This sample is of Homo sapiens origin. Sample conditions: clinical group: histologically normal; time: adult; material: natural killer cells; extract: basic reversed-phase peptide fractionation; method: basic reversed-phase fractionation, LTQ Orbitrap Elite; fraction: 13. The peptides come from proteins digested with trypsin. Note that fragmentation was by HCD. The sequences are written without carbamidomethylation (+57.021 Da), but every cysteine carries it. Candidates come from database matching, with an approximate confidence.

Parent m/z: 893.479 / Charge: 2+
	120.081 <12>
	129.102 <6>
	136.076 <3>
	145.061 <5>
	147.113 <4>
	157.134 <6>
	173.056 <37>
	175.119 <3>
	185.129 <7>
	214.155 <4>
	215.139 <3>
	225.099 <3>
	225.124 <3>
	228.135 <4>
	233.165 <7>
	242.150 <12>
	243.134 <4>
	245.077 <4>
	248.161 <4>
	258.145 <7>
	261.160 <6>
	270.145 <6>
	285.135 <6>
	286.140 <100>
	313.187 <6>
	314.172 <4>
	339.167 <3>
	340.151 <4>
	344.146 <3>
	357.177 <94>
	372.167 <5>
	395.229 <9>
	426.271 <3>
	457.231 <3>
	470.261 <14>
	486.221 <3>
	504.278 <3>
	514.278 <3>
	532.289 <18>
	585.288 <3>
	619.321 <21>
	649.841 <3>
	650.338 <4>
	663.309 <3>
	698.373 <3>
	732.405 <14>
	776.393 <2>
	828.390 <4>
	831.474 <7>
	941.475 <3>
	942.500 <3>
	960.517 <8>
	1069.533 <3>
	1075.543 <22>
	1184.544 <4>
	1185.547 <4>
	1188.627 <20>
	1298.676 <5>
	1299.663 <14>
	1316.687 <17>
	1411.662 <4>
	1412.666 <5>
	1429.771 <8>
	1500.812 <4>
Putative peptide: (+43.01)-ELAIQIDEVLSHFTK
Posterior probability: 99%
Close rivals: none in contention
Theoretical neutral mass: 1784.9309 Da | Share of listed intensity explained: 86% | Bonds covered: 14 of 14 | Taxon: Homo sapiens | Neutral mass: 1784.943 Da | Order not shown by the fragments: none
Peaks accounted for: 120.08 -> F immonium | 129.10 -> y1-H2O | 145.06 -> a1 | 147.11 -> y1 | 157.13 -> int LA-CO | 173.06 -> b1 | 185.13 -> int LA | 214.16 -> int IQ-CO | 225.10 -> int SH | 242.15 -> int IQ | 245.08 -> int DE | 248.16 -> y2 | 258.15 -> a2 | 285.14 -> int HF | 286.14 -> b2 | 313.19 -> int AIQ | 339.17 -> b3-H2O | 344.15 -> int DEV | 357.18 -> b3 | 372.17 -> int SHF | 395.23 -> y3 | 426.27 -> int LAIQ | 457.23 -> int IDEV | 470.26 -> b4 | 486.22 -> int QIDE | 514.28 -> y4-H2O | 532.29 -> y4 | 619.32 -> y5 | 649.84 -> y11-H2O++ | 650.34 -> y11-NH3++ | 732.41 -> y6 | 831.47 -> y7 | 942.50 -> y8-H2O | 960.52 -> y8 | 1075.54 -> y9 | 1188.63 -> y10 | 1298.68 -> y11-H2O | 1299.66 -> y11-NH3 | 1316.69 -> y11 | 1429.77 -> y12 | 1500.81 -> y13